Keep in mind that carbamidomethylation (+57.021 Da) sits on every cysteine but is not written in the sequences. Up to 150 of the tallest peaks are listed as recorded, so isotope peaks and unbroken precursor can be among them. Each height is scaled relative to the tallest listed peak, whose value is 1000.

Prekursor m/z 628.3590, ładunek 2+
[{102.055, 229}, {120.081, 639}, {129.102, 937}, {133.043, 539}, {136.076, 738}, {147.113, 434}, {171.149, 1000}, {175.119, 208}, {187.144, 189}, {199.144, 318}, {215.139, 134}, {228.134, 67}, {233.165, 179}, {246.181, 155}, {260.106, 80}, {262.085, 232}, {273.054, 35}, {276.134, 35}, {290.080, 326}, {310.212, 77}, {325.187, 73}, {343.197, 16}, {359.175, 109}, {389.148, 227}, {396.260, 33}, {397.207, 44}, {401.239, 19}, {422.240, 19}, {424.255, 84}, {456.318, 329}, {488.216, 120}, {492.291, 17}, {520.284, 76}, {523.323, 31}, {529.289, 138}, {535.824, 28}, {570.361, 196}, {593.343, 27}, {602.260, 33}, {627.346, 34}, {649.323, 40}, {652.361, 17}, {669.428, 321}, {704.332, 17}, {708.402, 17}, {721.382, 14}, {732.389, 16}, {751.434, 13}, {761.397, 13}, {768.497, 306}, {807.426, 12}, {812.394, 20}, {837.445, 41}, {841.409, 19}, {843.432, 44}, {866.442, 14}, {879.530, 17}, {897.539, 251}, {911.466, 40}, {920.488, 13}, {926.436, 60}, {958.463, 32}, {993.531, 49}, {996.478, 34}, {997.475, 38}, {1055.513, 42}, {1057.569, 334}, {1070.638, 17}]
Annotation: 147.113 (y1+); 246.181 (y2+); 456.318 (y4+); 570.361 (y5+); 669.428 (y6+); 768.497 (y7+); 897.539 (y8+); 1057.569 (y9+); 529.289 (y9++); 199.144 (b2+); 359.175 (b3+); 488.216 (b4+); 129.102 (y1-H2O+); 879.530 (y8-H2O+); 520.284 (y9-H2O++); 171.149 (a2+); 260.106 (VC internal); 262.085 (CE-CO internal); 290.080 (CE internal); 310.212 (PLV internal); 325.187 (NPL internal); 389.148 (VCE internal); 424.255 (VNPL internal); 102.055 (imm. E); 133.043 (imm. C(cam))
Candidate sequences:
1. VVCEVVNPLVK	confident
Elemental formula: C56H98N14O16S
Calculated mass: 1254.7006 Da
Share of listed intensity explained: 69%
Residues whose order the peaks leave open: P8-L9

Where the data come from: Proteolysis: trypsin. Spectra from Q Exactive HF.